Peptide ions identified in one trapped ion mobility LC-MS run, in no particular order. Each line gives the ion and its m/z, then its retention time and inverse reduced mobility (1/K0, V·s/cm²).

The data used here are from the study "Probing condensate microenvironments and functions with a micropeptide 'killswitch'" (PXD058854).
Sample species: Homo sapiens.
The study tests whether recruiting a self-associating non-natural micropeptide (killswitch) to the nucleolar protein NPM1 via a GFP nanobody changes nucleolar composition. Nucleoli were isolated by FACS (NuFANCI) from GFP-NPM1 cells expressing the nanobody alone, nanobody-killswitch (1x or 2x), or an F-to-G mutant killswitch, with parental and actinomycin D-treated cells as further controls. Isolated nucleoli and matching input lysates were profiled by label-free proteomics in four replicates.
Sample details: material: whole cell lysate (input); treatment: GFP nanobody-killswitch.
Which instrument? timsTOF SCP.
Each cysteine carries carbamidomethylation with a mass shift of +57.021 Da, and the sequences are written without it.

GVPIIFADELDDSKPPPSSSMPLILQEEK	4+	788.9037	55.0	1.065
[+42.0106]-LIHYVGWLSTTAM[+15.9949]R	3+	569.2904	30.2	0.821
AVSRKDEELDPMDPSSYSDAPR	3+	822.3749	29.0	0.973
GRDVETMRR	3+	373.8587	10.9	0.693
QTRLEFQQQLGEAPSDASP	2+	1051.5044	33.8	1.184
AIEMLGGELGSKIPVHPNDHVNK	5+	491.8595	35.9	0.790
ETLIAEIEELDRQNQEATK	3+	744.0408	47.6	0.909
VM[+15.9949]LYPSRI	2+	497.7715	32.1	0.840
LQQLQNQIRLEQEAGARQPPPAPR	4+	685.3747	28.9	0.940
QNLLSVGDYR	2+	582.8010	32.9	0.919
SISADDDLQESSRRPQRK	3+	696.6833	13.2	0.898
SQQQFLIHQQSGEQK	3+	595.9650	19.4	0.858
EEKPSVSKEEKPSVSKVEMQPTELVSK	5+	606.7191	25.9	0.928
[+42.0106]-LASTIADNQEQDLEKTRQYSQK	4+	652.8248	26.1	0.897
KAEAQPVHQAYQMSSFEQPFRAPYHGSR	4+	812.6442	30.9	1.019
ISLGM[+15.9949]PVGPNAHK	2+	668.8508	30.8	0.979
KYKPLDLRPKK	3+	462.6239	13.6	0.824
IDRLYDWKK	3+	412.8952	21.7	0.713